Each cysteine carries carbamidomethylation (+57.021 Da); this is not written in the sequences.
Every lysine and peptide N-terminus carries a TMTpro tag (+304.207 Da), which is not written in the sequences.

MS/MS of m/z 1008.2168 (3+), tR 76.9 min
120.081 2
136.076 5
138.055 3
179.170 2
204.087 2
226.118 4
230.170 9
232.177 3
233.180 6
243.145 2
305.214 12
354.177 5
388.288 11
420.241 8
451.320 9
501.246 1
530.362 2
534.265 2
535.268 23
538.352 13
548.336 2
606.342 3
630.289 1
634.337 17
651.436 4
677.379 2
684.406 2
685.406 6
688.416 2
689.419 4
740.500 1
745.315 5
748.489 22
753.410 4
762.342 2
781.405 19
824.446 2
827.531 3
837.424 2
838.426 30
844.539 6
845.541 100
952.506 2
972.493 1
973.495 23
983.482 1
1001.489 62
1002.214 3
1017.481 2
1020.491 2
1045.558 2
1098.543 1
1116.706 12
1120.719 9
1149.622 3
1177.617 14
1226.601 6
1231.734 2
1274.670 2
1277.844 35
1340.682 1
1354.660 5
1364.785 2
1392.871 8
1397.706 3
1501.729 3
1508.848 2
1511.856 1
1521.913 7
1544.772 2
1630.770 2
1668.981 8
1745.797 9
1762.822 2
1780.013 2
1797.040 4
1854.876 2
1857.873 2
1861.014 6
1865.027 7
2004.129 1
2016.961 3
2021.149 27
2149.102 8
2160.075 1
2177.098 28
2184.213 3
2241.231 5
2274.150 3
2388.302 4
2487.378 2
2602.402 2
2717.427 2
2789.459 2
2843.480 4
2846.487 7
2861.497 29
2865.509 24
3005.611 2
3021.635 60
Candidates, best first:
1. DDVFGYPQQFEDKPPLSK (prob. 0.99)
Modifications: only the fixed ones
Theoretical neutral mass: 3021.6269 Da
Precursor mass error: +0.5 ppm
Cleavages seen: 17 of 17
From protein: ubiquitinyl hydrolase 1 (Usp9x, A0A0G2K2C7)
Position in protein: 1620-1637
Protein's organism: Rattus norvegicus
Observed mass: 3021.629 Da
Residues the ladder does not order: none
Marked peaks:
| m/z | ion |
|---|---|
| 451.320 | y1 |
| 538.352 | y2 |
| 651.436 | y3 |
| 748.489 | y4 |
| 845.541 | y5 |
| 1277.844 | y6 |
| 1392.871 | y7 |
| 1521.913 | y8 |
| 1668.981 | y9 |
| 1797.040 | y10 |
| 420.241 | b1 |
| 535.268 | b2 |
| 634.337 | b3 |
| 781.405 | b4 |
| 838.426 | b5 |
| 1001.489 | b6 |
| 1098.543 | b7 |
| 1226.601 | b8 |
| 1354.660 | b9 |
| 1501.729 | b10 |
| 1630.770 | b11 |
| 1745.797 | b12 |
| 827.531 | y5-H2O |
| 1780.013 | y10-NH3 |
| 2004.129 | y12-H2O |
| 983.482 | b6-H2O |
| 2160.075 | b13-H2O |
| 606.342 | a3 |
| 753.410 | a4 |
| 973.495 | a6 |
| 1002.214 | p-H2O^3 |
| 226.118 | int. PQ |
| 354.177 | int. PQQ |
| 501.246 | int. PQQF |
| 530.362 | int. KP |
| 548.336 | int. DK |
| 630.289 | int. PQQFE |
| 677.379 | int. EDK |
| 740.500 | int. KPPL |
| 745.315 | int. PQQFED |
| 824.446 | int. FEDK |
| 120.081 | Imm-F |
| 136.076 | Imm-Y |
| 305.214 | whole tag |

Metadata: In terms of species, the sample is from Rattus norvegicus. Recorded for this sample: material: hippocampus; time: aged (70 weeks old at start); tmt mix: ethanol gavage and water gavage rats; fraction: 2. Proteins were proteolysed with trypsin. The mass spectrometer used for acquisition was Q Exactive HF.